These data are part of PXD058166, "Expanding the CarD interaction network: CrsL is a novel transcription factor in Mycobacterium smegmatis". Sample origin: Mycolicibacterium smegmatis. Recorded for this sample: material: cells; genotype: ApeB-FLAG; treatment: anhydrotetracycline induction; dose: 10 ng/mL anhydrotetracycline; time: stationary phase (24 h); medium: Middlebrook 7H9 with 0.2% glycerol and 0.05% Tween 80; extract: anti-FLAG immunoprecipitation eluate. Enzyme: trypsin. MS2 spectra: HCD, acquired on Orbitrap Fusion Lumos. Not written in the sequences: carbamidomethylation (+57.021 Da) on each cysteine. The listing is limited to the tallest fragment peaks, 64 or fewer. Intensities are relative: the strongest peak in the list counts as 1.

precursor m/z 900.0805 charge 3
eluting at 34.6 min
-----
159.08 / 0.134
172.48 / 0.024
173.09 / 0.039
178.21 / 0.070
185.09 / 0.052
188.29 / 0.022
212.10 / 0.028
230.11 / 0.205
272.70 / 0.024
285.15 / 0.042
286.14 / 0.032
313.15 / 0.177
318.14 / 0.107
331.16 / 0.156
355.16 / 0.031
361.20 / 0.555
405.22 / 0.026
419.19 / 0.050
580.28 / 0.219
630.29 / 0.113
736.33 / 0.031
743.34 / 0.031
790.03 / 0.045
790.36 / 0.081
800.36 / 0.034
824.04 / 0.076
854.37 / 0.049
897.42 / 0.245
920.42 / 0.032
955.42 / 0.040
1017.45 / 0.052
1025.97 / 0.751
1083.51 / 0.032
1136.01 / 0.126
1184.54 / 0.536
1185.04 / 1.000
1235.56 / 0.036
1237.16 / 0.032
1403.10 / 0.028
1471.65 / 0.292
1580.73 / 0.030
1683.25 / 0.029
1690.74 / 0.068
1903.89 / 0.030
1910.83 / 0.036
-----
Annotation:
y2+ +WR	361.20
y6+	854.37
y7+ +T	955.42
y11+	1471.65
y11++	736.33
y14++ +RPD	920.42
y17++ +PGG	1025.97
y19++ +GY	1136.01
y20++ +P	1184.54
b2+ +TG	159.08
b3+ +A	230.11
b4+ +T	331.16
y17-NH3++	1017.45
b3-H2O+	212.10
b4-H2O+	313.15
b7-H2O+	630.29
int AT	173.09
int PGY	318.14
int TPGY	419.19
int PGGRPD	580.28
y20++ isotope	1185.04
Proposed sequence: TGATPGYPGGRPDPYQQTSQYDWR
Chance of being right: 0.90
Mods: none | Monoisotopic mass: 2697.2208 Da | Error: -0.4 ppm | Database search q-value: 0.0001 | Protein match: Peptidase S1 and S6, chymotrypsin/Hap (MSMEG_5486, A0R3I6) | Location: 15-38